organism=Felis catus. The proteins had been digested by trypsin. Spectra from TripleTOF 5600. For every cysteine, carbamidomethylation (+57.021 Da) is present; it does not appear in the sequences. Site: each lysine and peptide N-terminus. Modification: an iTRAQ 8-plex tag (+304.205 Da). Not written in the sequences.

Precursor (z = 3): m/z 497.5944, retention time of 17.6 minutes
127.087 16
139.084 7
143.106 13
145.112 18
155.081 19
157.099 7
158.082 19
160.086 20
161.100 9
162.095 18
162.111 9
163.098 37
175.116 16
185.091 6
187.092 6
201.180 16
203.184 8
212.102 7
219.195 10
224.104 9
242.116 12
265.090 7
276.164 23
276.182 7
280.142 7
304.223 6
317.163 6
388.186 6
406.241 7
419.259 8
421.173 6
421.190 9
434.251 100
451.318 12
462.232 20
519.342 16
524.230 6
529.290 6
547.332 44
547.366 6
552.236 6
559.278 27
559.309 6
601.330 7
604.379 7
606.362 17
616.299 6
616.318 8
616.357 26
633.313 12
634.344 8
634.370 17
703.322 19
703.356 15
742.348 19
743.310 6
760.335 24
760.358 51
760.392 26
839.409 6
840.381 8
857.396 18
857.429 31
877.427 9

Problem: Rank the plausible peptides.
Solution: ELSPGSGPGETR, firm, 99%

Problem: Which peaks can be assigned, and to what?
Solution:
m/z 434.251: b1
m/z 760.358: y8
m/z 547.332: b2
m/z 559.278: y5
m/z 616.357: b3-H2O
m/z 276.164: y2
m/z 462.232: y4
m/z 742.348: y8-H2O
m/z 703.322: y7
m/z 155.081: int. PG
m/z 857.396: y9
m/z 634.370: b3
m/z 606.362: a3
m/z 519.342: a2
m/z 175.116: y1
m/z 840.381: y9-NH3
m/z 212.102: int. GPG
m/z 280.142: y5(2+)
m/z 185.091: int. SP
m/z 388.186: y3-NH3
m/z 616.299: y6